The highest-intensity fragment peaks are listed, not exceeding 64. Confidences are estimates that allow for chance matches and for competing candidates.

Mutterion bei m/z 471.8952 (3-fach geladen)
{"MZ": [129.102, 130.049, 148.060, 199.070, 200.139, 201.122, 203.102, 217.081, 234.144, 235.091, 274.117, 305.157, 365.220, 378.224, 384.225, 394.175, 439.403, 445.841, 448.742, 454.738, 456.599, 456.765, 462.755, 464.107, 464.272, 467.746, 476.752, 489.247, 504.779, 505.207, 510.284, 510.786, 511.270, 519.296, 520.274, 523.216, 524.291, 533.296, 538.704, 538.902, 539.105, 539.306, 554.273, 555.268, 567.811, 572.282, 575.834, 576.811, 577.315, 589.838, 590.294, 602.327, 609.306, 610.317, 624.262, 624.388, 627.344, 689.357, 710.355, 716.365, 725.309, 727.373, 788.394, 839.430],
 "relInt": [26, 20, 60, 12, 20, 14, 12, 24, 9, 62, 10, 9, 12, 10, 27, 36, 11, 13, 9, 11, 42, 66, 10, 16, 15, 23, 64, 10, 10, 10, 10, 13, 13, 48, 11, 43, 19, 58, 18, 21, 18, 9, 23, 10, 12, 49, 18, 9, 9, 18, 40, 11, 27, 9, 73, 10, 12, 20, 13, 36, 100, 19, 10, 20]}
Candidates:
  KSWSTVTTEC(+57.02)SK [99%]
Mods: carbamidomethylation on C10
Chemical formula: C59H96N16O22S
Mass error: +2.3 ppm
Protein match: Titin (Ttn, A2ASS6)
Stretches of unproven order: K1-S4, S11-K12
Labelled peaks: 129.102 = y1-H2O, 234.144 = y2, 394.175 = y3, 489.247 = b4, 505.207 = y4-H2O, 523.216 = y4, 572.282 = b5-H2O, 590.294 = b5, 624.262 = y5, 689.357 = b6, 725.309 = y6

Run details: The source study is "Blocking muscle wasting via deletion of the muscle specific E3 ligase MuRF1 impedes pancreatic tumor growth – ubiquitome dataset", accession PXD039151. Sample from Mus musculus. Experimental condition: material: tibialis anterior muscle (pooled); extract: diGly (K-ε-GG) ubiquitin remnant peptide enrichment. Proteolytic enzyme: trypsin. Fragment spectra were generated by HCD and measured on Orbitrap Fusion Lumos.